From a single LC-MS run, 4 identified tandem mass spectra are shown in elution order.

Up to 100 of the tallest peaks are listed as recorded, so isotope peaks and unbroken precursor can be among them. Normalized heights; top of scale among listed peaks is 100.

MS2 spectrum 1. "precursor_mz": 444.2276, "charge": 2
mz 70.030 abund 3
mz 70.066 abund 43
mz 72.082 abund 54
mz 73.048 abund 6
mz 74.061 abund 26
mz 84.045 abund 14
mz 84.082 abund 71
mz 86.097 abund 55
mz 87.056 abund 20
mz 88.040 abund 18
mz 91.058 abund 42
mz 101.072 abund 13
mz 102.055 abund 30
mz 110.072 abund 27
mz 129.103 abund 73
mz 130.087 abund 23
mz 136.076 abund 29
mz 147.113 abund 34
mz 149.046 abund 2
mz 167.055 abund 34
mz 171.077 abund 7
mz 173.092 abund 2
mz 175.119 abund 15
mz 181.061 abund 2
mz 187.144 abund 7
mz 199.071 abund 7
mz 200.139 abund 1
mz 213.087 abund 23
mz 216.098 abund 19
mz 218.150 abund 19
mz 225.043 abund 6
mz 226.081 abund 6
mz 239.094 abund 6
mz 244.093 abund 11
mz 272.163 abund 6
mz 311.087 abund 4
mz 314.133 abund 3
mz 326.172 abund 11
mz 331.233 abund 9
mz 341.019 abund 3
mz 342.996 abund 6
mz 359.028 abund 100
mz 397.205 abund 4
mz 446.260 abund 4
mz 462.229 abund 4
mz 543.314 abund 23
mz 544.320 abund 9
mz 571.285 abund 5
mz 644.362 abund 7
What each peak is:
70.066  P immonium
74.061  T immonium
84.045  E-H2O immonium
84.082  K-NH3 immonium
86.097  L/I immonium
87.056  a(1)
88.040  D immonium
102.055  E immonium
129.103  y(1)-H2O
130.087  y(1)-NH3
147.113  y(1)
200.139  y(2)-H2O
216.098  a(2)
218.150  y(2)
226.081  b(2)-H2O
244.093  b(2)
272.163  y(5)++
314.133  int(TPD)
326.172  int(PDL)
331.233  y(3)
397.205  int(PDLA)
446.260  y(4)
543.314  y(5)
544.320  y(5) 13C
644.362  y(6)
Rank 1: NETPDLAK
Confidence in the match: secure, 99%
Other candidates: none close

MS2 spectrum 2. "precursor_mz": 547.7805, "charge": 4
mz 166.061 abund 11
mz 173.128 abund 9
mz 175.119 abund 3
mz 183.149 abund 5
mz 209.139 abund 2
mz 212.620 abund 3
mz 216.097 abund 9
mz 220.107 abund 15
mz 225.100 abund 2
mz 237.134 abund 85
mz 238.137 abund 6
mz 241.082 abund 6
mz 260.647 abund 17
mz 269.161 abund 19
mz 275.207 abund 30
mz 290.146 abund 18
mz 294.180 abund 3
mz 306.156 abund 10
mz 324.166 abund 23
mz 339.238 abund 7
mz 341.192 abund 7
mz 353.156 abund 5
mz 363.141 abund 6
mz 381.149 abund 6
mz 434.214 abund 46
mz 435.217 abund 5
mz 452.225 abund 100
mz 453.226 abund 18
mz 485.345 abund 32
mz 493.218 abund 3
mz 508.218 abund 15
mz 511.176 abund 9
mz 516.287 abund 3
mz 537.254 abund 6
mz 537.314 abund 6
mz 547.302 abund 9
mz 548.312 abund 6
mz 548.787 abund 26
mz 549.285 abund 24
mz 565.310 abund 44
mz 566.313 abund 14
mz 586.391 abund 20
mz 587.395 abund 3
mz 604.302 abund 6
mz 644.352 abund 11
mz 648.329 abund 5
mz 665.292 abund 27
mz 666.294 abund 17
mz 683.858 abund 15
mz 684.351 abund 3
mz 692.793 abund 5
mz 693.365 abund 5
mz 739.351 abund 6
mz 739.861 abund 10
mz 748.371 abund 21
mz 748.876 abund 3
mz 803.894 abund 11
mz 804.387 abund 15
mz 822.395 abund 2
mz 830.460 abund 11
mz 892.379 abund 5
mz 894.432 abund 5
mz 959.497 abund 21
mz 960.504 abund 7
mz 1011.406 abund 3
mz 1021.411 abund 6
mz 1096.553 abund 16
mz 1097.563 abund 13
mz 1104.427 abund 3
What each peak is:
209.139  a(2)
216.097  int(SQ)
225.100  int(HS)
237.134  b(2)
238.137  b(2) 13C
275.207  y(2)
306.156  b(3)-H2O
324.166  b(3)
339.238  int(PLK)
353.156  int(HSQ)
434.214  b(4)-H2O
435.217  b(4)-H2O 13C
452.225  b(4)
453.226  b(4) 13C
485.345  y(4)
511.176  int(HEED)
537.314  a(5)
565.310  b(5)
566.313  b(5) 13C
586.391  y(5)
587.395  y(5) 13C
604.302  y(10)-NH3++
648.329  y(11)++
683.858  y(12)++
693.365  b(6)
739.861  y(13)-NH3++
748.371  y(13)++
748.876  y(13)++ 13C
803.894  y(14)-NH3++
830.460  y(7)
959.497  y(8)
960.504  y(8) 13C
1096.553  y(9)
1097.563  y(9) 13C
Rank 1: VHSQIQEAAQHEEDTPLKK
Confidence in the match: secure, 99%
Other candidates: none close

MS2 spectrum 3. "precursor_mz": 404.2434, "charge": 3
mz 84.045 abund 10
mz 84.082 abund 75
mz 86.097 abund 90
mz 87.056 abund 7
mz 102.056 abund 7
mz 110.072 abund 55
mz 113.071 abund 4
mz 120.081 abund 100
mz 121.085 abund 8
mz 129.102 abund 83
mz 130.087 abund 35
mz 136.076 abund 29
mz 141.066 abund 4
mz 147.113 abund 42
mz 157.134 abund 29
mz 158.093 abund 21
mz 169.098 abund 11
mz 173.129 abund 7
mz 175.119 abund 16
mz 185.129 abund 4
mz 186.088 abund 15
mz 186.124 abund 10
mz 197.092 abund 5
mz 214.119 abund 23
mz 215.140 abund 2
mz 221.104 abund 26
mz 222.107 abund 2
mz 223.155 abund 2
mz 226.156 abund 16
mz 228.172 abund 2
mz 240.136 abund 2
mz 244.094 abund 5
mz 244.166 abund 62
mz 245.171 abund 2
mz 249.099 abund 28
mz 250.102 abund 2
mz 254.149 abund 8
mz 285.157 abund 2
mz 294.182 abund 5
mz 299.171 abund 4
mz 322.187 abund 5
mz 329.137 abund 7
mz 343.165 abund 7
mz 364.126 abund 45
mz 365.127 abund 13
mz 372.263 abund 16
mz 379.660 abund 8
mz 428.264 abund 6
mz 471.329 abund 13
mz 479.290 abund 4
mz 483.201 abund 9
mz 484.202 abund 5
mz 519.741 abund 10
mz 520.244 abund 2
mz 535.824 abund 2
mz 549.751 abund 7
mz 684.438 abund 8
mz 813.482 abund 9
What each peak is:
84.045  E-H2O immonium
84.082  K-NH3 immonium
86.097  L/I immonium
87.056  N immonium
102.056  E immonium
129.102  y(1)-H2O
130.087  y(1)-NH3
147.113  y(1)
186.124  a(2)
197.092  b(2)-NH3
214.119  b(2)
226.156  y(2)-H2O
244.166  y(2)
245.171  y(2) 13C
285.157  b(3)
299.171  int(NAL)
372.263  y(3)
471.329  y(4)
684.438  y(6)
813.482  y(7)
Rank 1: VNALENVVKPK
Confidence in the match: secure, 99%
Other candidates: none close

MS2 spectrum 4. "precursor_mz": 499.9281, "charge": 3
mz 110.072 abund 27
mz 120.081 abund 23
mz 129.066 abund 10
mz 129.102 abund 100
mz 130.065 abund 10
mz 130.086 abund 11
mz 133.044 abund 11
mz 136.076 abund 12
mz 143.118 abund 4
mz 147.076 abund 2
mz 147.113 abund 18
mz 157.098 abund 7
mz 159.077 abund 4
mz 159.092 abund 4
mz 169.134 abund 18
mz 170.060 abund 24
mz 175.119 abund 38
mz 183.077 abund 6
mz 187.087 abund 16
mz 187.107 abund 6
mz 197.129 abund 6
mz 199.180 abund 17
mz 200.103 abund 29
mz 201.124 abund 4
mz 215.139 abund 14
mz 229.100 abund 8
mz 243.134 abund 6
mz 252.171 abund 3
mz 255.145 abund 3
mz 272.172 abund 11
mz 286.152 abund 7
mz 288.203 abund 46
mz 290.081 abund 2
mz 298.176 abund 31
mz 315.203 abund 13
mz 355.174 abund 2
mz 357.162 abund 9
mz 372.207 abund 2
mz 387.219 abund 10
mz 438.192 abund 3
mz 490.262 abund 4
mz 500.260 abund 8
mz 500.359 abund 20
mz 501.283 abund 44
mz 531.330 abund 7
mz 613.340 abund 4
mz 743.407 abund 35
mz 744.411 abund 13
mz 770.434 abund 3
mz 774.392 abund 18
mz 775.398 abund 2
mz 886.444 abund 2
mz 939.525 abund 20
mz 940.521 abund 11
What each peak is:
129.102  a(2)
133.044  C(cam) immonium
157.098  b(2)
175.119  y(1)
252.171  b(3)-H2O
288.203  y(2)
357.162  int(C[+57.0215]PV)
372.207  y(6)++
531.330  y(4)
743.407  y(6)
744.411  y(6) 13C
939.525  y(8)
940.521  y(8) 13C
Rank 1: GVIEC[+57.0215]PVPDKDIR
Confidence in the match: secure, 99%
Other candidates: none close

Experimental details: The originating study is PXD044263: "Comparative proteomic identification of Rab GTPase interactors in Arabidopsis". In terms of species, the sample is from Arabidopsis thaliana. The sample: strain: Col-0; material: roots; treatment: naphthyl acetic acid; dose: 5 µM; time: 3 days after treatment (17 days growth); medium: 0.3x Murashige and Skoog, 1% sucrose, liquid; extract: anti-GFP co-immunoprecipitation of crosslinked microsomes. The sample was digested using trypsin. Instrument = Q Exactive.